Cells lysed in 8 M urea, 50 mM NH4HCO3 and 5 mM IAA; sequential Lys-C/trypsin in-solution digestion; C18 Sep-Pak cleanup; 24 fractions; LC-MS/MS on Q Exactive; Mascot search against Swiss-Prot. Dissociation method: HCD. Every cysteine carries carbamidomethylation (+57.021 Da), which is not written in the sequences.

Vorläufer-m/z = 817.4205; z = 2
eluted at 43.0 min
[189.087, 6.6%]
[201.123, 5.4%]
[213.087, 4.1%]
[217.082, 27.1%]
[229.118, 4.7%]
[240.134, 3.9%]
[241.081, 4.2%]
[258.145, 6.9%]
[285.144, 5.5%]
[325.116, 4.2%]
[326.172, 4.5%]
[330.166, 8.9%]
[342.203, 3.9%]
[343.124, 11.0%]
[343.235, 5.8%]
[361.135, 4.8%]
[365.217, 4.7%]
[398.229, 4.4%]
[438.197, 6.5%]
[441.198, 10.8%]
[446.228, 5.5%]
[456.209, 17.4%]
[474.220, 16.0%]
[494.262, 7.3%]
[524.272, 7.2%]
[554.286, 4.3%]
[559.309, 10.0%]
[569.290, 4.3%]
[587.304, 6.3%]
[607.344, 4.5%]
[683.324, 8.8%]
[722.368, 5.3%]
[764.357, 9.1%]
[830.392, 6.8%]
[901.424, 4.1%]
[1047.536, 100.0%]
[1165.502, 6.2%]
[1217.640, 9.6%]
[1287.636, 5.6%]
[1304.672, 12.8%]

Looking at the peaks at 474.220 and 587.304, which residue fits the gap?
It works out to 113.084, which fits leucine or isoleucine (L/I) (residue mass 113.084).

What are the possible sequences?
* SEISGIPLDDIEFAK | high

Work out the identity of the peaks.
a2 189.087
y2-NH3 201.123
b2 217.082
int. LD 229.118
int. ISG-H2O 240.134
int. ISG 258.145
int. PLD 326.172
b3 330.166
y3 365.217
int. PLDD 441.198
b5-H2O 456.209
b5 474.220
y4 494.262
y9^2+ 524.272
a6 559.309
b6-H2O 569.290
b6 587.304
y5 607.344
int. PLDDIE 683.324
y6 722.368
y9 1047.536
y11 1217.640
y12-NH3 1287.636
y12 1304.672

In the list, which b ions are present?
b2, b3, b5 and b6.

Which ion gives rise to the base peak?
It is y9 at m/z 1047.536: the last 9 residues (PLDDIEFAK), charge 1+.